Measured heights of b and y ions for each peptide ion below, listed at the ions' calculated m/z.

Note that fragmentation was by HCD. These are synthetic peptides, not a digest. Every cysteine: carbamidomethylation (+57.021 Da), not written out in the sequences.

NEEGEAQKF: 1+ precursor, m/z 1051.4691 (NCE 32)
BEGIN PEAKS
m=244.093 i=999 "b2"
m=294.181 i=992 "y2"
m=373.135 i=995 "b3"
m=430.157 i=542 "b4"
m=493.277 i=580 "y4"
m=559.199 i=842 "b5"
m=630.237 i=715 "b6"
m=679.341 i=419 "y6"
END PEAKS

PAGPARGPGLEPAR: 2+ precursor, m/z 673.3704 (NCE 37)
BEGIN PEAKS
m=169.097 i=282 "b2"
m=175.119 i=799 "y1"
m=226.119 i=233 "b3"
m=343.209 i=999 "y3"
m=394.208 i=69 "b5"
m=437.748 i=37 "b10(2+)"
m=472.251 i=71 "y4"
m=502.270 i=93 "b11(2+)"
m=550.310 i=166 "b6"
m=550.796 i=56 "b12(2+)"
m=560.815 i=40 "y11(2+)"
m=585.336 i=35 "y5"
m=589.325 i=119 "y12(2+)"
m=607.331 i=58 "b7"
m=624.844 i=99 "y13(2+)"
m=642.357 i=33 "y6"
m=739.410 i=295 "y7"
m=761.405 i=84 "b9"
m=796.431 i=588 "y8"
m=874.489 i=107 "b10"
m=1003.532 i=823 "b11"
m=1171.622 i=169 "b13"
END PEAKS

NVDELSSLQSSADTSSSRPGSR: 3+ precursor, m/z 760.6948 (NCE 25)
BEGIN PEAKS
m=175.119 i=9 "y1"
m=214.119 i=264 "b2"
m=329.146 i=70 "b3"
m=416.225 i=7 "y4"
m=458.188 i=116 "b4"
m=467.739 i=18 "y9(2+)"
m=525.252 i=7 "y10(2+)"
m=571.272 i=72 "b5"
m=604.287 i=38 "y12(2+)"
m=647.803 i=109 "y13(2+)"
m=658.304 i=19 "b6"
m=711.832 i=172 "y14(2+)"
m=745.336 i=10 "b7"
m=768.374 i=122 "y15(2+)"
m=811.890 i=249 "y16(2+)"
m=833.422 i=41 "y8"
m=855.406 i=688 "y17(2+)"
m=858.420 i=15 "b8"
m=911.948 i=295 "y18(2+)"
m=934.470 i=13 "y9"
m=976.469 i=163 "y19(2+)"
m=1033.983 i=999 "y20(2+)"
END PEAKS

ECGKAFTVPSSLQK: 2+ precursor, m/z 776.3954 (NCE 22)
BEGIN PEAKS
m=147.113 i=42 "y1"
m=275.171 i=103 "y2"
m=290.081 i=110 "b2"
m=475.197 i=89 "b4"
m=546.234 i=177 "b5"
m=631.859 i=158 "y12(2+)"
m=659.372 i=999 "y6"
m=693.302 i=124 "b6"
m=703.343 i=48 "b13(2+)"
m=711.874 i=238 "y13(2+)"
m=794.350 i=42 "b7"
m=859.488 i=284 "y8"
m=893.419 i=511 "b8"
m=1006.557 i=385 "y9"
m=1077.594 i=499 "y10"
m=1262.710 i=51 "y12"
m=1277.620 i=93 "b12"
m=1405.678 i=45 "b13"
END PEAKS

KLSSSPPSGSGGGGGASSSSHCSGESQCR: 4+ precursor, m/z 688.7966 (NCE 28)
BEGIN PEAKS
m=242.186 i=68 "b2"
m=421.224 i=77 "b9(2+)"
m=464.740 i=84 "b10(2+)"
m=493.251 i=113 "b11(2+)"
m=503.282 i=379 "b5"
m=550.240 i=153 "y4"
m=570.890 i=135 "y17(3+)"
m=589.897 i=124 "y18(3+)"
m=600.335 i=198 "b6"
m=607.294 i=87 "b15(2+)"
m=608.904 i=214 "y19(3+)"
m=637.915 i=157 "y20(3+)"
m=656.922 i=181 "y21(3+)"
m=679.283 i=70 "y5"
m=691.265 i=365 "y12(2+)"
m=718.284 i=127 "y23(3+)"
m=734.781 i=999 "y13(2+)"
m=736.304 i=155 "y6"
m=750.635 i=502 "y24(3+)"
m=770.299 i=233 "y14(2+)"
m=784.420 i=245 "b8"
m=798.810 i=558 "y15(2+)"
m=823.336 i=119 "y7"
m=827.321 i=773 "y16(2+)"
m=841.441 i=217 "b9"
m=855.831 i=955 "y17(2+)"
m=884.342 i=779 "y18(2+)"
m=912.853 i=787 "y19(2+)"
m=928.473 i=289 "b10"
m=956.369 i=161 "y20(2+)"
m=983.367 i=156 "y8"
m=984.880 i=229 "y21(2+)"
m=985.495 i=96 "b11"
m=1028.396 i=188 "y22(2+)"
END PEAKS

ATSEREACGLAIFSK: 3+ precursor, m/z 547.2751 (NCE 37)
BEGIN PEAKS
m=147.113 i=429 "y1"
m=173.092 i=452 "b2"
m=234.145 i=999 "y2"
m=247.652 i=6 "y4(2+)"
m=273.138 i=12 "b5(2+)"
m=337.659 i=16 "b6(2+)"
m=373.177 i=58 "b7(2+)"
m=381.213 i=998 "y3"
m=448.239 i=16 "y8(2+)"
m=481.703 i=11 "b9(2+)"
m=494.297 i=317 "y4"
m=538.245 i=33 "b10(2+)"
m=545.268 i=77 "b5"
m=565.334 i=523 "y5"
m=626.329 i=65 "y11(2+)"
m=674.310 i=136 "b6"
m=678.419 i=66 "y6"
m=690.851 i=85 "y12(2+)"
m=734.367 i=525 "y13(2+)"
m=745.348 i=97 "b7"
m=784.891 i=111 "y14(2+)"
m=895.471 i=47 "y8"
m=905.378 i=27 "b8"
m=962.400 i=197 "b9"
m=966.508 i=18 "y9"
m=1075.484 i=113 "b10"
m=1095.550 i=10 "y10"
m=1146.521 i=27 "b11"
END PEAKS

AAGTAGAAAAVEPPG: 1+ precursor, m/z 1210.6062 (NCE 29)
BEGIN PEAKS
m=173.092 i=238 "y2"
m=200.103 i=17 "b3"
m=270.145 i=999 "y3"
m=301.151 i=55 "b4"
m=372.188 i=86 "b5"
m=399.187 i=73 "y4"
m=429.209 i=166 "b6"
m=498.256 i=19 "y5"
m=500.246 i=444 "b7"
m=569.293 i=32 "y6"
m=571.283 i=718 "b8"
m=640.330 i=25 "y7"
m=642.321 i=926 "b9"
m=711.367 i=42 "y8"
m=713.358 i=905 "b10"
m=812.426 i=542 "b11"
m=941.469 i=539 "b12"
m=1038.521 i=33 "b13"
END PEAKS

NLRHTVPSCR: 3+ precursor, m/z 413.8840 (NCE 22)
BEGIN PEAKS
m=175.119 i=7 "y1"
m=228.134 i=4 "b2"
m=260.121 i=295 "y4(2+)"
m=261.151 i=21 "b4(2+)"
m=309.655 i=9 "y5(2+)"
m=311.675 i=291 "b5(2+)"
m=335.150 i=5 "y2"
m=361.209 i=318 "b6(2+)"
m=384.235 i=10 "b3"
m=409.735 i=6 "b7(2+)"
m=422.182 i=36 "y3"
m=428.708 i=4 "y7(2+)"
m=506.759 i=35 "y8(2+)"
m=519.234 i=999 "y4"
m=563.301 i=8 "y9(2+)"
m=618.303 i=30 "y5"
m=622.342 i=76 "b5"
m=719.350 i=11 "y6"
m=721.410 i=109 "b6"
END PEAKS